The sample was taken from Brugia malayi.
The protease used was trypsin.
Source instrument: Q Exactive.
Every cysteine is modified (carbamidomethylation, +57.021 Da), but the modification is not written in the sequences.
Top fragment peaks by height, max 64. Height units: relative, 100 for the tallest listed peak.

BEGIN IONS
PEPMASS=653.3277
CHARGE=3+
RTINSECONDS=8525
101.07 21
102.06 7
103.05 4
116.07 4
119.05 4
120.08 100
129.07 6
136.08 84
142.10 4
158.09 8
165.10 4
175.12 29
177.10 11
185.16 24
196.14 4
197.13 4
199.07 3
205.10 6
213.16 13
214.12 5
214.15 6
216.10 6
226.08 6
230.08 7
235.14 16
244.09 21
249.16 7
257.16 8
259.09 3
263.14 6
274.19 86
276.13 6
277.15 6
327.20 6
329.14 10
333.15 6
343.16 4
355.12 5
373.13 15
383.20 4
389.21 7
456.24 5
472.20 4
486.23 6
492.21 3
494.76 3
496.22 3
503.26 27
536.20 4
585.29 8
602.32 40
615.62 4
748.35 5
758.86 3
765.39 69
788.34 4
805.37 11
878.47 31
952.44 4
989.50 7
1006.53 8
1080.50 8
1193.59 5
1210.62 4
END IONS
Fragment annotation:
- imm Q, 101.07
- imm E, 102.06
- imm F, 120.08
- imm Y, 136.08
- y1-NH3+, 158.09
- y1+, 175.12
- int(GF-CO), 177.10
- a2+, 185.16
- int(GF), 205.10
- b2+, 213.16
- int(VN), 214.12
- int(NE-CO), 216.10
- int(NE-H2O), 226.08
- int(ND), 230.08
- int(YV-CO), 235.14
- int(NE), 244.09
- int(IY-CO), 249.16
- y2-NH3+, 257.16
- int(EE), 259.09
- int(YV), 263.14
- y2+, 274.19
- int(FQ), 276.13
- int(IY), 277.15
- b3+, 327.20
- int(VND), 329.14
- int(GFQ), 333.15
- int(VNE), 343.16
- int(NEE-H2O), 355.12
- int(NEE), 373.13
- y6++, 383.20
- y3+, 389.21
- b4+, 456.24
- int(VNEE), 472.20
- y4-NH3+, 486.23
- int(YVND), 492.21
- y8-H2O++, 494.76
- int(YGFQ), 496.22
- y4+, 503.26
- int(NEEY), 536.20
- b5+, 585.29
- y5+, 602.32
- b6+, 748.35
- y6+, 765.39
- b7-NH3+, 788.34
- b7+, 805.37
- y7+, 878.47
- b8+, 952.44
- y8-NH3+, 989.50
- y8+, 1006.53
- b9+, 1080.50
- b10+, 1193.59
- y10+, 1210.62
Peptide: IVNEEYGFQIYVNDVR, 99%
Matched intensity: 94%
Species: Brugia malayi
Observed mass: 1956.961 Da